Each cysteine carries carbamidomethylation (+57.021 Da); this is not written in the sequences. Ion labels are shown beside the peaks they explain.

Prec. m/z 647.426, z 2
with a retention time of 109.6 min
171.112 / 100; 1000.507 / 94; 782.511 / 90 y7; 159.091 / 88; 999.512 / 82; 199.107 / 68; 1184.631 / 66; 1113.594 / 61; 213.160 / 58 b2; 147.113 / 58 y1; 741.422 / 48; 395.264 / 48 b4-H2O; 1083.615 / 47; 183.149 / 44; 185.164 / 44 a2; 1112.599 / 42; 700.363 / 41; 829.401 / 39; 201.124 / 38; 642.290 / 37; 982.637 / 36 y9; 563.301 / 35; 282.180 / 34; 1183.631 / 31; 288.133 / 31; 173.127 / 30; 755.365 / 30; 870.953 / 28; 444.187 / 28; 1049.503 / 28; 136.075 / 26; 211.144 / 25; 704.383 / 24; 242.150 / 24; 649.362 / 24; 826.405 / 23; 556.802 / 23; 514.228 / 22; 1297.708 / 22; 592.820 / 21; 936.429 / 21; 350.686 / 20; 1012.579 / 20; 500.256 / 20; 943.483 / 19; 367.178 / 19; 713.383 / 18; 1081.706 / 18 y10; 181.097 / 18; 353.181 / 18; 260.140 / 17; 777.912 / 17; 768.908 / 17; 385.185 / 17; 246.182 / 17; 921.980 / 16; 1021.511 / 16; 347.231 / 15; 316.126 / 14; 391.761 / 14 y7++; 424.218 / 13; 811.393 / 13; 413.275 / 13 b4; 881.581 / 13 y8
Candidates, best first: {"VLVTVPLAILQK": 0.90}
Modified residues: none
Molecular formula: C62H112N14O15
Calculated monoisotopic mass: 1292.8432 Da
Bonds covered: 5 of 11
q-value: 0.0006
Protein's organism: Cricetulus griseus
Precursor neutral mass: 1292.837 Da
Order not shown by the fragments: V1-L2, P6-Q11

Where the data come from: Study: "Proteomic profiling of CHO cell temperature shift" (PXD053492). The specimen is from Cricetulus griseus. Cells were lysed in RIPA buffer with sonication, then digested with trypsin by semi-automated SP3. Peptides were separated by nano C18 reversed-phase LC with a 150 min gradient and analysed by Orbitrap DDA (top 20 HCD) in positive mode. Conditions of this sample: strain: CHO-K1 (monoclonal antibody producing); material: cells; medium: SFM-II; treatment: 37 °C (no shift). Proteins were digested with trypsin. Acquisition details: instrument Orbitrap Eclipse, fragmentation HCD.